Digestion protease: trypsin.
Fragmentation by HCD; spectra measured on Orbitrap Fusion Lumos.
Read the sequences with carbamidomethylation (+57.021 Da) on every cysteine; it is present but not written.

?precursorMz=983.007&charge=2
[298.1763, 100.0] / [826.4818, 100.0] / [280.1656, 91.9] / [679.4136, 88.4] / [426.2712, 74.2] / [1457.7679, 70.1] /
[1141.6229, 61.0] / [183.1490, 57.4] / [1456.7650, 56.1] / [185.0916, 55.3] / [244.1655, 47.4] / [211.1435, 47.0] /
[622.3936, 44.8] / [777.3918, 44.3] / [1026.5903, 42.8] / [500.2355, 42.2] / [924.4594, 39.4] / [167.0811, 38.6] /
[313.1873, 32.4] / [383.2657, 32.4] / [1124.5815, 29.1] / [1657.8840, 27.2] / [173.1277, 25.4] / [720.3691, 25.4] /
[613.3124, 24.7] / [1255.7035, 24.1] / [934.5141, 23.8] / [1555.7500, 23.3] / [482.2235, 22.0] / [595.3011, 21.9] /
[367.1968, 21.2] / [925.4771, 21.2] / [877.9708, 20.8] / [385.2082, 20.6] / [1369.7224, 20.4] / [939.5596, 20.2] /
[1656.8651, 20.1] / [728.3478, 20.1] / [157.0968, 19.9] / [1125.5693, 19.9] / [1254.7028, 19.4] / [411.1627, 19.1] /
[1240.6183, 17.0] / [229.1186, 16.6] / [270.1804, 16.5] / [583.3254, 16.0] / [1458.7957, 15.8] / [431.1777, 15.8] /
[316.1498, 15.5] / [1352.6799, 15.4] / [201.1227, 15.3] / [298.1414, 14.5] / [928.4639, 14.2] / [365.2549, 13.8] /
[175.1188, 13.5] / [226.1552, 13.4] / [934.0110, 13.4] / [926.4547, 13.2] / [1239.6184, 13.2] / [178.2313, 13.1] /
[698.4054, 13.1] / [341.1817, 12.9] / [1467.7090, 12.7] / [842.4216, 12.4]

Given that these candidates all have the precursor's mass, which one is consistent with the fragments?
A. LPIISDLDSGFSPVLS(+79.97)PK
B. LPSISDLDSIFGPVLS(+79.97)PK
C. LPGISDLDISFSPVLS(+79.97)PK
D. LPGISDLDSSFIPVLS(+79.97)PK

The answer is B. For the b and y ions, the match counts are 5 for A, 14 for B, 5 for C and 5 for D.

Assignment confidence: confident
Interpreted peaks:
157.0968 → int PS-28
167.0811 → int PS-18
173.1277 → int SI-28
183.1490 → a2
185.0916 → int PS
201.1227 → int SI
211.1435 → b2
226.1552 → y2-18
229.1186 → int DL
244.1655 → y2
270.1804 → a3
280.1656 → b3-18
298.1414 → int ISD-18
298.1763 → b3
313.1873 → y3-98
316.1498 → int ISD
385.2082 → int PSIS
411.1627 → y3
426.2712 → y4-98
431.1777 → int SDLD
500.2355 → int PSISD
595.3011 → b6-18
613.3124 → b6
622.3936 → y6-98
679.4136 → y7-98
720.3691 → y6
777.3918 → y7
826.4818 → y8-98
924.4594 → y8
926.4547 → y17^2+
928.4639 → b9
934.0110 → parent-98^2+
934.5141 → parent-98^2+ isotope
939.5596 → y9-98
1026.5903 → y10-98
1124.5815 → y10
1141.6229 → y11-98
1239.6184 → y11
1240.6183 → y11 isotope
1254.7028 → y12-98
1255.7035 → y12-98 isotope
1352.6799 → y12
1369.7224 → y13-98
1456.7650 → y14-98
1457.7679 → y14-98 isotope
1467.7090 → y13
1656.8651 → y16-98